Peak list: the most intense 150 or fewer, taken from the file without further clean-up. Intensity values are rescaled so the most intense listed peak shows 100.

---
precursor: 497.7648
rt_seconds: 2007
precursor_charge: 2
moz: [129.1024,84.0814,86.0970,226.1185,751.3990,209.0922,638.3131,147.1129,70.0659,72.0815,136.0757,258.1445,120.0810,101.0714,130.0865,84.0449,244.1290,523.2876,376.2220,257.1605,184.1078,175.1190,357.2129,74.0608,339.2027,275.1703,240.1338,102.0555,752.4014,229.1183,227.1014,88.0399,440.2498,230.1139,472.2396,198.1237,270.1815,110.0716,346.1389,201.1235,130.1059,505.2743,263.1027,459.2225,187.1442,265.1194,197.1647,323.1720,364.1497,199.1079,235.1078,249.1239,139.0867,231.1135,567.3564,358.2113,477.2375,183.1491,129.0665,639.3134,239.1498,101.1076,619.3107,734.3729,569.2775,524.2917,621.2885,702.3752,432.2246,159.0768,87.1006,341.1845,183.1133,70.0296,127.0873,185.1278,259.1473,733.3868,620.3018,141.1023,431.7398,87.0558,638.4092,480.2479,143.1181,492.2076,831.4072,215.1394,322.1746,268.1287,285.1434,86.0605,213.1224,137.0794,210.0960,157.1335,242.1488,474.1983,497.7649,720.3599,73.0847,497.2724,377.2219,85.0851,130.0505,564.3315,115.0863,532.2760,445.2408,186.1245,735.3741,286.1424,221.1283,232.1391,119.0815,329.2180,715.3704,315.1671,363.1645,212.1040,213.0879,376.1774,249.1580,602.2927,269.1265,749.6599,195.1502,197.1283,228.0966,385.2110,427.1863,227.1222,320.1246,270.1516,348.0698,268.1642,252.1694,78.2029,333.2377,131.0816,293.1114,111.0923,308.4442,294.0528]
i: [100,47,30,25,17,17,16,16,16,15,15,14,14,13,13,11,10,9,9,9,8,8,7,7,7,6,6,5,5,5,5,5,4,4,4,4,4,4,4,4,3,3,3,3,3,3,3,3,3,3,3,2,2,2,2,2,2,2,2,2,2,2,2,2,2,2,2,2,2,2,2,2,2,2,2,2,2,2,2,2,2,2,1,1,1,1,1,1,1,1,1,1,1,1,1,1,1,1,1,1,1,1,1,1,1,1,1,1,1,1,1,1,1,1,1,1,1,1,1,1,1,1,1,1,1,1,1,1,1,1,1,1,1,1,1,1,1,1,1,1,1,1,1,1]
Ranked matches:
* DKLDFTQK - almost certain
Modifications: none; Elemental formula: C44H71N11O15; Calculated mass: 993.5131 Da; Precursor mass error: +1.9 ppm; Neutral mass: 993.515 Da; Peptide ends: one end was not made by the enzyme; Order taken from the database: none
Labelled peaks: 74.0608 [imm. T], 84.0449 [imm. Q-NH3], 84.0814 [imm. K-NH3], 85.0851 [imm. K-NH3 isotope], 86.0970 [imm. L/I], 87.1006 [imm. L/I isotope], 88.0399 [a1], 101.0714 [imm. Q], 101.1076 [imm. K], 120.0810 [imm. F], 129.1024 [y1-H2O], 130.0865 [y1-NH3], 130.1059 [y1-H2O isotope], 147.1129 [y1], 226.1185 [b2-H2O], 227.1014 [b2-NH3], 227.1222 [b2-H2O isotope], 244.1290 [b2], 257.1605 [y2-H2O], 258.1445 [y2-NH3], 259.1473 [y2-NH3 isotope], 275.1703 [y2], 329.2180 [a3], 339.2027 [b3-H2O], 346.1389 [internal DFT-H2O], 357.2129 [b3], 358.2113 [y3-H2O], 364.1497 [internal DFT], 376.2220 [y3], 377.2219 [y3 isotope], 431.7398 [y7-NH3(2+)], 440.2498 [y7(2+)], 472.2396 [b4], 477.2375 [internal LDFT], 492.2076 [internal DFTQ], 497.7649 [precursor(2+)], 505.2743 [y4-H2O], 523.2876 [y4], 524.2917 [y4 isotope], 619.3107 [b5], 620.3018 [y5-H2O], 621.2885 [y5-NH3], 638.3131 [y5], 639.3134 [y5 isotope], 720.3599 [b6], 733.3868 [y6-H2O], 734.3729 [y6-NH3], 735.3741 [y6-NH3 isotope], 751.3990 [y6], 752.4014 [y6 isotope]

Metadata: Digestion protease: trypsin. Fragmentation by HCD; spectra measured on Q Exactive.